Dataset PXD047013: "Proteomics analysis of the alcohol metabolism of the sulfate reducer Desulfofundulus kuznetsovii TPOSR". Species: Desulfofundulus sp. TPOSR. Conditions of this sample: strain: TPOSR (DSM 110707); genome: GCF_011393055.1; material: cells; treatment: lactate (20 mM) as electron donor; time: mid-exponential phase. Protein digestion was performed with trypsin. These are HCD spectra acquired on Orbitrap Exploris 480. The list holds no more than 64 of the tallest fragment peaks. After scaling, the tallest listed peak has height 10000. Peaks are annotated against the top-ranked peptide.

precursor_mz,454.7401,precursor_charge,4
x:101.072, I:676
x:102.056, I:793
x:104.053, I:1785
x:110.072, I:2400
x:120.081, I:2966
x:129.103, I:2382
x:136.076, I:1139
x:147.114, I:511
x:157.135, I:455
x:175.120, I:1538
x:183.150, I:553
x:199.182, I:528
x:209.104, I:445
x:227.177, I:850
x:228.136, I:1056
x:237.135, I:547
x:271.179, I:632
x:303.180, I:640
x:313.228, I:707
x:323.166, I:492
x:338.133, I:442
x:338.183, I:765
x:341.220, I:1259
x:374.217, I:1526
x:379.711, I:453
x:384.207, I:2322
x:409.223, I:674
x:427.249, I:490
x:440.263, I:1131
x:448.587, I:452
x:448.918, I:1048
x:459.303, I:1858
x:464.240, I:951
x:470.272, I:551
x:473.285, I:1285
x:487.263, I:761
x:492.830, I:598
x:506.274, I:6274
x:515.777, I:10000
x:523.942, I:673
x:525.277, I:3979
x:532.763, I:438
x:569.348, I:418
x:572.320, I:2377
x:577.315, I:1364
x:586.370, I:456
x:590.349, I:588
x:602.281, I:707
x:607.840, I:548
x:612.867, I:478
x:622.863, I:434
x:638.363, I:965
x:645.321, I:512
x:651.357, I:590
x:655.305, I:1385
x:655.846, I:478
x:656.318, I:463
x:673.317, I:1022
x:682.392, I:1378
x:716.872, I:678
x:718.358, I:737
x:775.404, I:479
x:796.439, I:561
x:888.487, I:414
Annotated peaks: imm. M (104.053), imm. H (110.072), imm. F (120.081), imm. Y (136.076), y1 (175.120), int(VH) (237.135), y2 (338.183), int(ALGV) (341.220), b3 (384.207), y3 (409.223), y8++ (487.263), y4 (506.274), y9++ (515.777), y14+++ (523.942), y10++ (572.320), b5 (602.281), y11++ (607.840), a6 (645.321), y12++ (651.357), b6-H2O (655.305), b12++ (655.846), b6 (673.317), y13++ (716.872), y6 (718.358)
Proposed sequence: FVHMSALGVRPDPAYR (prob. 99%)
Calculated mass: 1814.9250 Da; Cleavages seen: 12 of 15; Protein: NADH dehydrogenase (SAMN02745219_00192, A0A1M6ALH5); Location: 105-120; Precursor neutral mass: 1814.931 Da